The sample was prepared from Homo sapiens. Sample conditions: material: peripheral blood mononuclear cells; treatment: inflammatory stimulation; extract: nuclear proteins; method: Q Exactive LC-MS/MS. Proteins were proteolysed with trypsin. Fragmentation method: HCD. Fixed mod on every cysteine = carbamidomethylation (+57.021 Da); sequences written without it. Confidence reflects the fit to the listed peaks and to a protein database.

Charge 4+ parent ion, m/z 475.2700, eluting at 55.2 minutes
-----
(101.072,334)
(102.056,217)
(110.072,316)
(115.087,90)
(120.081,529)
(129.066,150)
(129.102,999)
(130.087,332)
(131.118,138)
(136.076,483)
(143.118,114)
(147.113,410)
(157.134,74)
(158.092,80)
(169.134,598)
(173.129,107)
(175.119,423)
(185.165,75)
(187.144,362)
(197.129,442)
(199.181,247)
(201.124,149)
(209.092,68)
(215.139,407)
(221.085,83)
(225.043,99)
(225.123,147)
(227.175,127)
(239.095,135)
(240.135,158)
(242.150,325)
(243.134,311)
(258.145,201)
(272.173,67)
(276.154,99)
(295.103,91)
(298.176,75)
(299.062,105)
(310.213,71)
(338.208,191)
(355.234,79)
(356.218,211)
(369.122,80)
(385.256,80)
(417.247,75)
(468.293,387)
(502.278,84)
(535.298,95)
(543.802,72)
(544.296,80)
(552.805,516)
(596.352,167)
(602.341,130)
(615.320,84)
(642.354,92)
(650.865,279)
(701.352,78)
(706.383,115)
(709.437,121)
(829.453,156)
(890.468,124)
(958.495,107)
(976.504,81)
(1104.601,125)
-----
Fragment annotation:
- 102.056: a1
- 129.102: y1-H2O
- 130.087: y1-NH3
- 147.113: y1
- 215.139: a2
- 225.123: b2-H2O
- 243.134: b2
- 258.145: y2-H2O
- 276.154: y2
- 298.176: int. PVT
- 338.208: b3-H2O
- 356.218: b3
- 502.278: y8^2
- 543.802: y9-H2O^2
- 544.296: y9-NH3^2
- 552.805: y9^2
- 602.341: y10^2
- 642.354: y11-NH3^2
- 650.865: y11^2
- 706.383: y12-H2O^2
- 890.468: y7
- 1104.601: y9
Match: ELLLQ[Deamidated]PVTISRNEKEK
Match probability: 0.95
Modified residues: deamidation on Q5
Formula: C83H144N22O28
Error: -0.6 ppm
Protein: Actin-related protein 2/3 complex subunit 4 (ARPC4, P59998)
Location: 45-60